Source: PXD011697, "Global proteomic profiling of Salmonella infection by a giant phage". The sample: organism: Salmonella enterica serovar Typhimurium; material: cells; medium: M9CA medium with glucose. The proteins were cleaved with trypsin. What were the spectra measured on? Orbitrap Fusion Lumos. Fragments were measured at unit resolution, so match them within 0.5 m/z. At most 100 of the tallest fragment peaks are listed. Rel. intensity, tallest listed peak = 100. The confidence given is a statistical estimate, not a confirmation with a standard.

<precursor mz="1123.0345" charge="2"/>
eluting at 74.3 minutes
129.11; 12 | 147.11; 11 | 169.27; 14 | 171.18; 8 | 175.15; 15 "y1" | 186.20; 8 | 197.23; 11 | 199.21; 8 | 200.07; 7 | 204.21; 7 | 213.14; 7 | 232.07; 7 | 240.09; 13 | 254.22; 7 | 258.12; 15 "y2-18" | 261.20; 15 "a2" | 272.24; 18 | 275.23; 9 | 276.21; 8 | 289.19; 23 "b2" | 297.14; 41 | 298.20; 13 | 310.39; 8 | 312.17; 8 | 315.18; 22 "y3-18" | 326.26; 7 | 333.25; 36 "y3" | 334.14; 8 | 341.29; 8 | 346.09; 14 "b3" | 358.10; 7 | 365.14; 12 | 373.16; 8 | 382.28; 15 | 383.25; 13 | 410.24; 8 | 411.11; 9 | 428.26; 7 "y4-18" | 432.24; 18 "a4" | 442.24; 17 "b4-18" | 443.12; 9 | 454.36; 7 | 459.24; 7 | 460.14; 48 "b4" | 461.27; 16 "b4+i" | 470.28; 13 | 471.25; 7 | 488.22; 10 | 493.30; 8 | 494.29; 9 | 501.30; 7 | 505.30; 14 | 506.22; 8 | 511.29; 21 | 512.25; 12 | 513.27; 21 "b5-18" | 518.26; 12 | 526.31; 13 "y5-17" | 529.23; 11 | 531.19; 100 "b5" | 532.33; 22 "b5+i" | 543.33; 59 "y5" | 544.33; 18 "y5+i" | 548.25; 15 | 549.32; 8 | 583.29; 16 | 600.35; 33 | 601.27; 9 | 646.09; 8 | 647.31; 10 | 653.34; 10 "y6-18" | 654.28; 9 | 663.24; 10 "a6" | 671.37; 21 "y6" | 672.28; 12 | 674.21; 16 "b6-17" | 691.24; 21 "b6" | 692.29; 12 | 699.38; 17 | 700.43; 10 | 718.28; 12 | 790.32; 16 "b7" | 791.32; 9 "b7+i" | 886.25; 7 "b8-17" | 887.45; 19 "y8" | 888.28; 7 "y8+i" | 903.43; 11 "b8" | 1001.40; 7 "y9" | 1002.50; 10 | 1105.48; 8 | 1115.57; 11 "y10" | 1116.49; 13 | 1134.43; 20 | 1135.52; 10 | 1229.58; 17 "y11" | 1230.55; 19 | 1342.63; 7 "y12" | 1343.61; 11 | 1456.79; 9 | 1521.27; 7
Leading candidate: [+26.0157]-FDGNAC[+57.0215]VLLNNNSEQPIGTR (confidence 45%); alternatively [+26.0157]-FDGNAC[+57.0215]VILNNNSEQPIGTR (confidence 45%)
Mass alone cannot separate the I and L versions.
Measured neutral mass: 2244.054 Da